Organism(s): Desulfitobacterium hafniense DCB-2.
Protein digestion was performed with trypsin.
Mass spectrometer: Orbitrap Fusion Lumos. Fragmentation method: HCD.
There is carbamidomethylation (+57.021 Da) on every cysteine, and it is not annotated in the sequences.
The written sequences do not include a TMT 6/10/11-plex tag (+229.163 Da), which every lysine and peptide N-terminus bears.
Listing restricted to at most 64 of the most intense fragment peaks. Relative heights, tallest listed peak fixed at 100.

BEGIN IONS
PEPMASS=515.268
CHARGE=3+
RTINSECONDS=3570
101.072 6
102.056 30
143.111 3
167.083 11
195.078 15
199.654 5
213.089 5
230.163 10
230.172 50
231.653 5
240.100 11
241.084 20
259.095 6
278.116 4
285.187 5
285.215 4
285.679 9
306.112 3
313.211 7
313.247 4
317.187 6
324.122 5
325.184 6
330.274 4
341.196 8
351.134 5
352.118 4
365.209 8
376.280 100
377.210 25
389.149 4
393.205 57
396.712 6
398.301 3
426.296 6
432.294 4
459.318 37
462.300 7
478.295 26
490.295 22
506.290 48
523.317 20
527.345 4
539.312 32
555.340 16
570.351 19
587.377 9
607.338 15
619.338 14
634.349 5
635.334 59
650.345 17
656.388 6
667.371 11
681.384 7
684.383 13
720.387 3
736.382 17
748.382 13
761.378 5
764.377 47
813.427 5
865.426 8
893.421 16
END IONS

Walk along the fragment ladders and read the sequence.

The uncharged mass of the precursor at m/z 515.268 (3+) is 1542.782 Da.

y series (read from the C-terminus; start 19.018, water plus a proton):
y1 376.280: +357.262 = K(+229.16)
y2 539.312: +163.032 = M(+31.99)
y3 667.371: +128.059 = Q
From the end of the y ladder to the whole peptide (MH+): 876.42 = a gap that this step does not resolve

For the b series, read from the N-terminus and start from a proton (1.007):
b1 377.210: +376.203 = M(+15.99) with the terminal +229.16
b2 490.295: +113.085 = L/I
b3 619.338: +129.043 = E
b4 748.382: +129.044 = E

From b 748.382, y 667.371 and the neutral mass: 129.04 = E

Peptide matched to the spectrum: M[Oxidation]IEEEQM[Dioxidation]K, computed mass 1542.768 Da. These steps cannot tell L from I.

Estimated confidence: 90%
Interpreted peaks: 101.072 (Imm-Q), 102.056 (Imm-E), 230.172 (cleaved tag), 376.280 (y1), 377.210 (b1), 426.296 (b2-CH4SO), 462.300 (a2), 490.295 (b2), 539.312 (y2), 555.340 (b3-CH4SO), 619.338 (b3), 650.345 (y3-NH3), 667.371 (y3), 684.383 (b4-CH4SO), 720.387 (a4), 748.382 (b4), 813.427 (b5-CH4SO)